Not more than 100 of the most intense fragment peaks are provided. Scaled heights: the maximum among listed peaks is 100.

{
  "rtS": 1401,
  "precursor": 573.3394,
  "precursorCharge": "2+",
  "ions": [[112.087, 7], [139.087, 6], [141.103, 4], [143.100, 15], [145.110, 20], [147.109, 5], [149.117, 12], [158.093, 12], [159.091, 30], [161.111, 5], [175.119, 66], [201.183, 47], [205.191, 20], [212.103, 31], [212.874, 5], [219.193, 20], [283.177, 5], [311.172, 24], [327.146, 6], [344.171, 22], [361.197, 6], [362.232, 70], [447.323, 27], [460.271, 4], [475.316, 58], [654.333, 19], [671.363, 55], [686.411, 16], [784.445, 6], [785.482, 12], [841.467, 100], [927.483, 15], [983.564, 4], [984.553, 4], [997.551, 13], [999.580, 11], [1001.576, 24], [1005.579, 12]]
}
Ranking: {"[iTRAQ8plex]-GIPNVWR": "very strong, 99%"}
Molecular formula: C46[13C]7H84N15[15N]O12
Monoisotopic mass: 1144.6660 Da
Intensity explained: 57%
Backbone bonds with an ion: 5 of 6
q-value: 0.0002
Source protein: Cytochrome b-c1 complex subunit 8 (A0A3Q1FU21)
Order not fixed by the main ion series: P3-N4
What each peak is:
ion	m/z
y1	175.119
y2	361.197
y3	460.271
y5	671.363
y6	784.445
b1	362.232
b2	475.316
b4	686.411
b5	785.482
y1-NH3	158.093
y2-NH3	344.171
y5-NH3	654.333
a2	447.323
internal PN	212.103
internal PNV	311.172
immonium R-NH3	112.087
immonium W	159.091

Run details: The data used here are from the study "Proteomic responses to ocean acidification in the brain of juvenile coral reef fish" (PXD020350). The sample was obtained from Acanthochromis polyacanthus. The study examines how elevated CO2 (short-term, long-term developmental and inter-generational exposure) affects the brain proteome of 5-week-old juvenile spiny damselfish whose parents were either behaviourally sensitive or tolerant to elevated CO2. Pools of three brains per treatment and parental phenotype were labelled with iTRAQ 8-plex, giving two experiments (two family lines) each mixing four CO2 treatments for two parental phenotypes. Experimental condition: material: whole brain; time: juvenile, 5 weeks old; extract: protein, tryptic peptides, SCX fractionated; mixed channels: control and elevated CO2 (short-term, long-term, inter-generational) for sensitive and tolerant parental phenotypes. For digestion, trypsin was used. Data acquired on Q Exactive HF.